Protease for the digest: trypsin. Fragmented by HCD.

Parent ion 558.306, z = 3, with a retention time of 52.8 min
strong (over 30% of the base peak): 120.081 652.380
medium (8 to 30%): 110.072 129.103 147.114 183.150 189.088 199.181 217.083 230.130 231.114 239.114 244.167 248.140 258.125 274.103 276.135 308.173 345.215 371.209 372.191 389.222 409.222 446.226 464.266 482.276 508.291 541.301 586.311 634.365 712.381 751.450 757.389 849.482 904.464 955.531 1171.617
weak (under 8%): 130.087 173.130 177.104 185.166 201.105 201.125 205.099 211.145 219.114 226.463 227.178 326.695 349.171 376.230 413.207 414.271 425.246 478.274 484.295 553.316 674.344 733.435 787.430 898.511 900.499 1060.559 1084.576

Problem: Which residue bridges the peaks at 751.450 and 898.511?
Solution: Delta = 147.061; match: phenylalanine (F) (residue mass 147.068).

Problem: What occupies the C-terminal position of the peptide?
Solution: That is lysine (K).

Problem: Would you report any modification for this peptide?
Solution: No modification to report.

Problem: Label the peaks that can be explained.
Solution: 147.114 = y1 +K | 244.167 = y2 +P | 345.215 = y3 +T | 482.276 = y4 +H | 652.380 = y6 +GI | 326.695 = y6++ | 751.450 = y7 +V | 376.230 = y7++ | 898.511 = y8 +F | 478.274 = y9++ +G | 1084.576 = y10 +E | 1171.617 = y11 +S | 586.311 = y11++ | 276.135 = b2 +QF | 389.222 = b3 +L | 129.103 = y1-H2O | 130.087 = y1-NH3 | 464.266 = y4-H2O | 634.365 = y6-H2O | 733.435 = y7-H2O | 258.125 = b2-H2O | 371.209 = b3-H2O | 372.191 = b3-NH3 | 484.295 = b4-H2O | 757.389 = b7-H2O | 904.464 = b8-H2O | 1060.559 = b10-H2O | 248.140 = a2 | 173.130 = internal-LS-CO | 177.104 = internal-GF-CO | 189.088 = internal-SE-CO | 199.181 = internal-LL-CO | 201.125 = internal-LS | 205.099 = internal-GF | 217.083 = internal-SE | 227.178 = internal-LL | 239.114 = internal-HT | 274.103 = internal-SEG | 308.173 = internal-GIH | 409.222 = internal-GIHT | 110.072 = immonium H | 120.081 = immonium F

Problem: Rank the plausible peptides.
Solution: QFLLSEGFVGIHTPK - 0.99

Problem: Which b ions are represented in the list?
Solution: b2 and b3.

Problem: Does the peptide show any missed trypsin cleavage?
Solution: Zero.